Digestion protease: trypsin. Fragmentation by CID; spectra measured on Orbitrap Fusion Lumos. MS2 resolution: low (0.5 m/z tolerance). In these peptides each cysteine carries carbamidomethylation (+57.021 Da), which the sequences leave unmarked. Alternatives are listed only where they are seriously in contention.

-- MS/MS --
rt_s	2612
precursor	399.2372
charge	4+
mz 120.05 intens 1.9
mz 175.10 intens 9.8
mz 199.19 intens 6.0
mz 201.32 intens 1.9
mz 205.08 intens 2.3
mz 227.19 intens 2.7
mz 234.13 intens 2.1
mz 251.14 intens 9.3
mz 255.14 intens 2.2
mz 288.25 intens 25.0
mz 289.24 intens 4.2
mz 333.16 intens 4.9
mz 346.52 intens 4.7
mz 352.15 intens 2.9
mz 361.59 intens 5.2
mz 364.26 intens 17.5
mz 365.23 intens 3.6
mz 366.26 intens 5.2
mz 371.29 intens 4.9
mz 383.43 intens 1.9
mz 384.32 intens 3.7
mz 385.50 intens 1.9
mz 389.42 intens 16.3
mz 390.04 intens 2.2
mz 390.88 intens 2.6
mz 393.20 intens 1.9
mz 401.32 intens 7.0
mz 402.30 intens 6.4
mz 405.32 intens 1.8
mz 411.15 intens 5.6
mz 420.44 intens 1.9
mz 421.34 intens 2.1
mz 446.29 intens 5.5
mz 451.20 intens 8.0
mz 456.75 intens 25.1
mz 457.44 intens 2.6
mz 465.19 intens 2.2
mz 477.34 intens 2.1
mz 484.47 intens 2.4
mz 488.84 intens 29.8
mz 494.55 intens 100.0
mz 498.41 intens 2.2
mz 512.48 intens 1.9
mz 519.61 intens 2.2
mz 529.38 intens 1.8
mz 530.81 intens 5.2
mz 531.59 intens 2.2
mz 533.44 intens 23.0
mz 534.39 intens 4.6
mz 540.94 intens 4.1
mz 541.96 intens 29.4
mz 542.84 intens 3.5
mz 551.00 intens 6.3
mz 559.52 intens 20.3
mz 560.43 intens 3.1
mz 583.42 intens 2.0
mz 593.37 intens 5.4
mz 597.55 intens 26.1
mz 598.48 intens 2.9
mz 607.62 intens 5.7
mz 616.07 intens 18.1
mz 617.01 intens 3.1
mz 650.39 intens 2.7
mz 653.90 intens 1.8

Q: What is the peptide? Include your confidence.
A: LIHLGDRPYQLLR (0.99)

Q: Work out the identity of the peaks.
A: 175.10: y1, 288.25: y2, 401.32: y3, 559.52: y9^2, 616.07: y10^2, 456.75: y11^3, 494.55: y12^3, 227.19: b2, 364.26: b3, 477.34: b4, 533.44: b9^2, 597.55: b10^2, 199.19: a2, 365.23: b3 iso1